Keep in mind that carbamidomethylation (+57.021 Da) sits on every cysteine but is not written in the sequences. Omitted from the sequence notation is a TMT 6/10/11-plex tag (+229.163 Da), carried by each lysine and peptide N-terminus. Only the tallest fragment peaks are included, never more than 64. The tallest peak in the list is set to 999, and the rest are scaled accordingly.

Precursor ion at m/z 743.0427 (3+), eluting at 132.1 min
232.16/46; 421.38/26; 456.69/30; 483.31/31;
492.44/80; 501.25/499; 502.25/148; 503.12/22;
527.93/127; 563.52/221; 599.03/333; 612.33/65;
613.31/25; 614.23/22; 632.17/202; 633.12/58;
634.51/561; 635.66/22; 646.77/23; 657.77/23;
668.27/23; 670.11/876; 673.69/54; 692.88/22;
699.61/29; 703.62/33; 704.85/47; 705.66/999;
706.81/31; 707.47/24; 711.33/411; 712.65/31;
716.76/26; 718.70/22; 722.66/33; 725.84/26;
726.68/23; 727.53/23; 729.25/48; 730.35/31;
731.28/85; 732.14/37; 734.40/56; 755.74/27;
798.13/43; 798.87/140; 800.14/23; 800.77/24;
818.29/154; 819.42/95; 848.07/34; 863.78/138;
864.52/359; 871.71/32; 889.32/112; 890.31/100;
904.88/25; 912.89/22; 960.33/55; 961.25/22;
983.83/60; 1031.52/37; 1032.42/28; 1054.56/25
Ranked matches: {"GGAAAAAAAAAAAAAAAADMPGDGR": 0.99}
Intensity explained: 69% | Backbone bonds with an ion: 9 of 24 | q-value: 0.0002 | Protein match: Uncharacterized protein (PAPYR_9174, A0ABQ8UBL5) | Residues: 355-379 | Species: Paratrimastix pyriformis | Neutral mass: 2226.106 Da | Stretches of unproven order: G1-A12, A18-D19, P21-D23, G24-R25
Fragment matches: 232.16 y2; 501.25 y5; 632.17 y6; 818.29 y8; 889.32 y9; 960.33 y10; 1031.52 y11; 1054.56 b12; 527.93 b12++; 563.52 b13++; 599.03 b14++; 634.51 b15++; 670.11 b16++; 705.66 b17++; 798.87 b19++; 863.78 b20++; 502.25 y5 isotope; 633.12 y6 isotope; 819.42 y8 isotope; 961.25 y10 isotope; 1032.42 y11 isotope

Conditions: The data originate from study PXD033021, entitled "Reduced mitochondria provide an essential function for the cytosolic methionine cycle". organism=Paratrimastix pyriformis. Digestion of the proteins employed trypsin. Data were collected with CID fragmentation on Orbitrap Fusion. The fragment scans are low resolution (about ±0.5 m/z).